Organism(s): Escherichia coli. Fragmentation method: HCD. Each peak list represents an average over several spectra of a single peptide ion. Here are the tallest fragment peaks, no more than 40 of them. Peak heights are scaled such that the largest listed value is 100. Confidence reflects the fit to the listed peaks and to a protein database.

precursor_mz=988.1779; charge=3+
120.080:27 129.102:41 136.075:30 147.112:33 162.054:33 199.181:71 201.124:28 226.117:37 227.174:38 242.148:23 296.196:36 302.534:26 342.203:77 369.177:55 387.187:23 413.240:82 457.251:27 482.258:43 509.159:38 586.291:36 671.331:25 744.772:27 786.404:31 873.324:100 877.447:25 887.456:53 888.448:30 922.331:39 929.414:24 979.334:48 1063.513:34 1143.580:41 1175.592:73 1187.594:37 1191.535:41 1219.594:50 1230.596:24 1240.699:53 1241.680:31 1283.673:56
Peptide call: IIDALSPQGEVSPQAHNDLLSAGM[+15.9949]ELLK
Conf.: 60%
What each peak is: y1 +K (147.112), y22^2 (1175.592), b2 +II (227.174), b3 +D (342.203), b4 +A (413.240), y1-18 (129.102), y22-64^2 (1143.580), a2 (199.181), int(DALS) (387.187)